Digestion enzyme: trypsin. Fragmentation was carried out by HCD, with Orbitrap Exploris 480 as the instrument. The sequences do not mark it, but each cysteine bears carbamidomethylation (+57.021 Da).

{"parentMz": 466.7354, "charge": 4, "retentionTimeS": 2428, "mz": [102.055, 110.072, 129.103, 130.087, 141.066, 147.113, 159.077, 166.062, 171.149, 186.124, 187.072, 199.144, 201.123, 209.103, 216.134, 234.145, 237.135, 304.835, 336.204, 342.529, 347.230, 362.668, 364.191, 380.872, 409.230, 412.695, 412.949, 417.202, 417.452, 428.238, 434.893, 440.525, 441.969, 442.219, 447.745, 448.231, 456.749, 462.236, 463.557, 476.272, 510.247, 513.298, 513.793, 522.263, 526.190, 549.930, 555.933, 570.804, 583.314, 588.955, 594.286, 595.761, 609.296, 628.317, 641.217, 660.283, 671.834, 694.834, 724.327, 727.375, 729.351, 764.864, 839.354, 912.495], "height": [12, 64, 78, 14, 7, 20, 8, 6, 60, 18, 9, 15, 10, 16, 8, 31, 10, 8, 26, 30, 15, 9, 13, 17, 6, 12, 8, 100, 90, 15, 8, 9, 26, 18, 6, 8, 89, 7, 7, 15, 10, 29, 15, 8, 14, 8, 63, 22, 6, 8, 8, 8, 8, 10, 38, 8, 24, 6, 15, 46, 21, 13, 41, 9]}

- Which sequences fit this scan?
  VVHADSDDLGKGGHELSK 99%

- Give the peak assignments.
  147.113 (y(1)), 234.145 (y(2)), 347.230 (y(3)), 476.272 (y(4)), 727.375 (y(7)), 364.191 (y(7)++), 428.238 (y(8)++), 912.495 (y(9)), 456.749 (y(9)++), 304.835 (y(9)+++), 342.529 (y(10)+++), 570.804 (y(11)++), 380.872 (y(11)+++), 628.317 (y(12)++), 671.834 (y(13)++), 729.351 (y(14)++), 764.864 (y(15)++), 510.247 (y(15)+++), 555.933 (y(16)+++), 417.202 (y(16)++++), 588.955 (y(17)+++), 441.969 (y(17)++++), 199.144 (b(2)), 336.204 (b(3)), 522.263 (b(5)), 609.296 (b(6)), 724.327 (b(7)), 362.668 (b(7)++), 839.354 (b(8)), 694.834 (b(14)++), 463.557 (b(14)+++), 129.103 (y(1)-H2O), 130.087 (y(1)-NH3), 216.134 (y(2)-H2O), 447.745 (y(9)-H2O++), 171.149 (a(2)), 462.236 (precursor-H2O++++), 159.077 (int(AD-CO)), 186.124 (int(GK)), 187.072 (int(AD)), 201.123 (int(LS)), 209.103 (int(HA)), 237.135 (int(VH)), 102.055 (E immonium), 110.072 (H immonium), 417.452 (y(16)++++ iso1), 442.219 (y(17)++++ iso1)